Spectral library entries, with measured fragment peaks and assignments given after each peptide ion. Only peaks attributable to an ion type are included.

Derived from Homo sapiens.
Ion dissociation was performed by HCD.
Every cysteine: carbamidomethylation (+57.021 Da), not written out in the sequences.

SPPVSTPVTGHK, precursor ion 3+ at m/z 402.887
110.071	30	imm. H
129.102	73	y1-H2O
130.086	30	y1-NH3
147.113	42	y1
157.097	100	a2
169.133	79	internal PV-CO
185.092	43	b2
197.128	32	internal PV
319.685	33	y6²⁺
341.193	10	y3
381.213	11	b4
442.240	68	y4
450.239	9	b5-H2O
482.259	14	internal PPVST
492.254	9	internal PVTGH
511.784	37	y10²⁺
541.310	20	y5
551.279	11	b6-H2O
569.294	12	b6
638.360	64	y6
739.409	8	y7
826.440	58	y8
925.505	20	y9
Assignment confidence: high